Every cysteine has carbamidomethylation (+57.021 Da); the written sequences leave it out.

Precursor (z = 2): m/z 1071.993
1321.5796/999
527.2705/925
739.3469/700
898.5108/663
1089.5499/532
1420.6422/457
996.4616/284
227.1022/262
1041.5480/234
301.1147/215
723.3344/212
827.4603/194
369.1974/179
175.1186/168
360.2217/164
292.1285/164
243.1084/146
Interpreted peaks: 175.1186 [y1+], 292.1285 [internal-YQ], 301.1147 [b4-H2O+], 369.1974 [y3+], 527.2705 [y5+], 723.3344 [b7+], 739.3469 [y7+], 996.4616 [y9+], 1321.5796 [y12+], 1420.6422 [y13+]
Candidate: SGSSLYQVSTHEQPDSAHGR
Est. probability: 0.90
Theoretical neutral mass: 2141.9726 Da; Intensity explained: 66%; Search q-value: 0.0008

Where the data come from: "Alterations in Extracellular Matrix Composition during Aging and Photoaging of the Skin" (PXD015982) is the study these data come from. This sample is of Homo sapiens origin. Sample details: material: skin, inner arm (sun-protected). Enzyme used for proteolysis: trypsin. The experiment used LTQ Orbitrap Velos as its mass spectrometer.